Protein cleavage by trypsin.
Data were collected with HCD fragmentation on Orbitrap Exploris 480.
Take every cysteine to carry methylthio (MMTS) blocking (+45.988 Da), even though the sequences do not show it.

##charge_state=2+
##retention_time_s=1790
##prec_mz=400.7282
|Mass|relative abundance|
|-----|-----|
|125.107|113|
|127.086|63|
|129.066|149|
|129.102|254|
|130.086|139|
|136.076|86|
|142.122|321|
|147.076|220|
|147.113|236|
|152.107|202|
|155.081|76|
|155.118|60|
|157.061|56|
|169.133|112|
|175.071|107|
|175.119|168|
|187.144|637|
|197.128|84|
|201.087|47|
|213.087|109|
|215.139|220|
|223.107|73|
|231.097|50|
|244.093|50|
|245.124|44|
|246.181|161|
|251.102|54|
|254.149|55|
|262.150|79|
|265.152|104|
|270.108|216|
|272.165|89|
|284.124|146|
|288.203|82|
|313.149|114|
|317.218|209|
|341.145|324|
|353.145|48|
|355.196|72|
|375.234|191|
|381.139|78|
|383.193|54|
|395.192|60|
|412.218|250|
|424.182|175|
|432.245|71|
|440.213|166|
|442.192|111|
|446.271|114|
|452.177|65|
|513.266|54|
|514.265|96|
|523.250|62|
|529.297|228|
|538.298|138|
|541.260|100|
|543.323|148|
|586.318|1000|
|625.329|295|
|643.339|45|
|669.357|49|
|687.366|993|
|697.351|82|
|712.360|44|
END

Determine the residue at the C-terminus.
That is lysine (K).

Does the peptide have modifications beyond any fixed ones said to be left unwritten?
No modifications to list.

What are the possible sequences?
LTGPDAVK
ID confidence: 0.99
Close rivals: none found

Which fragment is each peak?
- 147.113: y1
- 246.181: y2
- 317.218: y3
- 432.245: y4
- 529.297: y5
- 265.152: y5++
- 586.318: y6
- 687.366: y7
- 215.139: b2
- 129.102: y1-H2O
- 130.086: y1-NH3
- 669.357: y7-H2O
- 197.128: b2-H2O
- 254.149: b3-H2O
- 187.144: a2
- 127.086: internal GP-CO
- 155.081: internal GP
- 213.087: internal PD
- 270.108: internal GPD
- 284.124: internal PDA
- 341.145: internal GPDA
- 383.193: internal PDAV